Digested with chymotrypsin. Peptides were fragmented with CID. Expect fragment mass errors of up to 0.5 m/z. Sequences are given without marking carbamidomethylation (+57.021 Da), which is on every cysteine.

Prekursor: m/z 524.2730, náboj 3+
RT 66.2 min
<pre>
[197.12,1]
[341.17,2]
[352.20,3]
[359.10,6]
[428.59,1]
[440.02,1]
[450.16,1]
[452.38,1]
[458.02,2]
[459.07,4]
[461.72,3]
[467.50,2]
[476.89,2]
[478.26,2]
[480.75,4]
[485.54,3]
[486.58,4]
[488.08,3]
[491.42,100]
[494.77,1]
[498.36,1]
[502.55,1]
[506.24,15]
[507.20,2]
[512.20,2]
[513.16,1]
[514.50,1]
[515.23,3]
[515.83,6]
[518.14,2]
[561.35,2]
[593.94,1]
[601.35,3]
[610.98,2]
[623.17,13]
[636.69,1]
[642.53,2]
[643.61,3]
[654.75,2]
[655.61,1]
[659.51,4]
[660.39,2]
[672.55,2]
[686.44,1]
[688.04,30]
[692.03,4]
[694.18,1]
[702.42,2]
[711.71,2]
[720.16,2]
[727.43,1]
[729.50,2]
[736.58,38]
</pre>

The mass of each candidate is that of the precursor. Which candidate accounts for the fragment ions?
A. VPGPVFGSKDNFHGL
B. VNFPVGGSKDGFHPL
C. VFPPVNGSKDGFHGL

The answer is A. Count of matched b and y ions: 14 for A, 4 for B and 8 for C.

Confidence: 99%
Fragment matches: {"488.08": "y9++", "659.51": "y12++", "688.04": "y13++", "736.58": "y14++", "491.42": "y14+++", "623.17": "b12++", "692.03": "b13++"}